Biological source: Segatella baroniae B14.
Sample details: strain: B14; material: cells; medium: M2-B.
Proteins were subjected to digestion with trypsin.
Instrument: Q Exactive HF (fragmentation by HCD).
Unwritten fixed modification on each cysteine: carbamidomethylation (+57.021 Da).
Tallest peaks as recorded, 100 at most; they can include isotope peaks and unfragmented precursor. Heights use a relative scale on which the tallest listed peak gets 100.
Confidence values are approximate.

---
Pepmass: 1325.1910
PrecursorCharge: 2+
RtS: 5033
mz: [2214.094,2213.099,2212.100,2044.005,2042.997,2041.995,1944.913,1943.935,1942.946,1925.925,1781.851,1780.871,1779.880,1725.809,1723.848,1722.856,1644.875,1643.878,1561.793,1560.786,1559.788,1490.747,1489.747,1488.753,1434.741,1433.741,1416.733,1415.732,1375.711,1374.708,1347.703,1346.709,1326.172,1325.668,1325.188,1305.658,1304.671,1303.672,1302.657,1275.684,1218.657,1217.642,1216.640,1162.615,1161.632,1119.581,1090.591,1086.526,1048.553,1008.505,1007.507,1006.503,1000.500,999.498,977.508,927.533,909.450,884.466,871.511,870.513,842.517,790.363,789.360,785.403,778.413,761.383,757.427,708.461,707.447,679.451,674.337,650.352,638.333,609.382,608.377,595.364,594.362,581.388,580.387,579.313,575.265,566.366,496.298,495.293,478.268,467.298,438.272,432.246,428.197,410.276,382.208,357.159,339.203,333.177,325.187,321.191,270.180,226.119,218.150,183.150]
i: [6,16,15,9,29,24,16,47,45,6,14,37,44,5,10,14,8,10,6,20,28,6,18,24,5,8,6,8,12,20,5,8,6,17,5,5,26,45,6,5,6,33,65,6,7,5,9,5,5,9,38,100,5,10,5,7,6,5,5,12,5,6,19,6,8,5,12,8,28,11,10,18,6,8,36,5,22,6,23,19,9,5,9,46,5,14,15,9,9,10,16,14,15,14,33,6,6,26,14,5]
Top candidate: LPQVGIVYGYANASPLPMQAFVDAK (firm)
Monoisotopic mass: 2648.3672 Da | Intensity explained: 87% | Backbone bonds with an ion: 21 of 24 | Observed mass: 2648.367 Da
Assigned peaks:
y9 1006.503
y11 1216.640
y18 13C 1943.935
b5 495.293
y12 1303.672
y18 1942.946
y17 1779.880
y9 13C 1007.507
y17 13C 1780.871
b6 608.377
int PQV 325.187
y11 13C 1217.642
y19 13C 2042.997
b7 707.447
y15 1559.788
int PQ 226.119
y12 13C 1304.671
y19 2041.995
y14 1488.753
int PQVGIV 594.362
y15 13C 1560.786
y13 1374.708
y5 579.313
y6 650.352
y14 13C 1489.747
int PQVG 382.208
y21 13C 2213.099
b4 438.272
y21 2212.100
b3 339.203
a5 467.298
y2 218.150
y16 1722.856
y3 333.177
int PMQ 357.159
b8 870.513
y13 13C 1375.711
a7 679.451
b16 1643.878
int PMQAFV 674.337
y16 13C 1723.848
a4 410.276
y19 13C2 2044.005
int PMQAF 575.265
b5 13C 496.298
y4 432.246
int PMQA 428.197
y9 13C2 1008.505
b10 1090.591
y7 778.413
b14 1433.741
b13 1346.709
b14-H2O 1415.732
b16 13C 1644.875
b6 13C 609.382
b11 1161.632
b9 927.533
b14-H2O 13C 1416.733
y18-NH3 1925.925
int VGI 270.180
y14 13C2 1490.747
y8 909.450
int PLPMQA 638.333
b3-H2O 321.191
y15 13C2 1561.793
y21 13C2 2214.094
b13 13C 1347.703
y7-NH3 761.383
y10 1119.581
a8 842.517
b12 1275.684
parent++ 1325.188
b8 13C 871.511
b5-NH3 478.268
int PQVGIV 13C 595.364
a2 183.150
b14 13C 1434.741